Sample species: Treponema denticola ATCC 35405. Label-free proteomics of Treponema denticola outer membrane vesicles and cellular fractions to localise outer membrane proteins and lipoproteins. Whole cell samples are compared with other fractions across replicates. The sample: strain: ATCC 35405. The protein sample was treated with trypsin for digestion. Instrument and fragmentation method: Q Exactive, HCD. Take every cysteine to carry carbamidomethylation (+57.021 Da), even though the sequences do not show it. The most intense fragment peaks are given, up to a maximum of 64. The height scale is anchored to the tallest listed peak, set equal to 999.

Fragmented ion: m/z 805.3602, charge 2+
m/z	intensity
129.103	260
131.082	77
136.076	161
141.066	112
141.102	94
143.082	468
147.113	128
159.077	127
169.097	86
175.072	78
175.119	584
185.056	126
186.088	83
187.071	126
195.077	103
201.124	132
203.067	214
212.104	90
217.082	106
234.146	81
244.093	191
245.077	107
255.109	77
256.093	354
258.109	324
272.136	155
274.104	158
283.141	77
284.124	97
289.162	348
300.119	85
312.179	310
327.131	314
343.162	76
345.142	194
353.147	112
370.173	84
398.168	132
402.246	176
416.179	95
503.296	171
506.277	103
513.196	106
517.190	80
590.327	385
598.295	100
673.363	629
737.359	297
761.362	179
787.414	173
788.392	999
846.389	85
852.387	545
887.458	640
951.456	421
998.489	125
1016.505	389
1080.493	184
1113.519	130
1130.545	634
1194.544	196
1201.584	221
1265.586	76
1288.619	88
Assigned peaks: y(1) 175.12, y(2) 289.16, y(3) 402.25, y(4) 503.30, y(5) 590.33, y(6) 737.36, y(7) 852.39, y(8) 951.46, y(9) 1080.49, y(10) 1194.54, y(11) 1265.59, b(2) 143.08, b(3) 258.11, b(4) 345.14, b(5) 416.18, y(2)-NH3 272.14, y(6)-CH4SO 673.36, y(7)-CH4SO 788.39, y(8)-CH4SO 887.46, y(9)-CH4SO 1016.51, y(10)-CH4SO 1130.55, y(11)-CH4SO 1201.58, y(12)-CH4SO 1288.62, b(4)-H2O 327.13, b(5)-H2O 398.17, b(6)-NH3 513.20, int ADS-H2O 256.09, int ADS 274.10, int NEV 343.16
Proposed sequence: AADSANEVDM(+15.99)STINR
Confidence: confident, 99%
Modifications: oxidation on M10 | Share of listed intensity explained: 69% | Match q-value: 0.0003 | Source protein: Flagellar Assembly Protein A N-terminal region domain-containing protein (TDE_1398, Q73MV8) | Location: 99-113